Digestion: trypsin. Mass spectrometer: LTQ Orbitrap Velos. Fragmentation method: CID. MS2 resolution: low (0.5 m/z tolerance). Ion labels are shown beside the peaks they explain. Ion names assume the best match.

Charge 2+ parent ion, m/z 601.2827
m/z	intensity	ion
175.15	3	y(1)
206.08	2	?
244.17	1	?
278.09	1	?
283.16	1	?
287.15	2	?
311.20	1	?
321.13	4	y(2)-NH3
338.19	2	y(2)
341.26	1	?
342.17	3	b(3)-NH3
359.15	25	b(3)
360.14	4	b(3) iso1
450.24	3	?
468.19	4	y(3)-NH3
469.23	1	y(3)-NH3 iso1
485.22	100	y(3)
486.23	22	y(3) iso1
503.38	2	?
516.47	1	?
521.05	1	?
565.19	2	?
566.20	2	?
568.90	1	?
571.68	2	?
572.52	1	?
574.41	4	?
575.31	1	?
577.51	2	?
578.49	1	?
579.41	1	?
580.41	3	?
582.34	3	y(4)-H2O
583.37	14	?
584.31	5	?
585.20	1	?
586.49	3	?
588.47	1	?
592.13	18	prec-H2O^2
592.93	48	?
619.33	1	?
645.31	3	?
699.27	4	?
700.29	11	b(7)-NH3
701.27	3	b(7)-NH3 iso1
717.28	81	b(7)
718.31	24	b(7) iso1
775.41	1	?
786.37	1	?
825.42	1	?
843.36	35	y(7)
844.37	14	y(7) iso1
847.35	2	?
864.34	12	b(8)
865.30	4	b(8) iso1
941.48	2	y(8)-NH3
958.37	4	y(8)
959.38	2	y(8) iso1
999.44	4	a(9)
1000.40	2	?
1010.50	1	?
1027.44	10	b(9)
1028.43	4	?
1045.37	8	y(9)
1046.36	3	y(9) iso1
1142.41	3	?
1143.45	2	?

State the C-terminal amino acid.
The residue is arginine (R).

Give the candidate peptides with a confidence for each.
{"RSDGSVDFYR": 0.99}

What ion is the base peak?
That peak, m/z 485.22, is y(3): the last 3 residues (FYR), charge 1+.

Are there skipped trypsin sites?
Yes: after R1 (1 in all).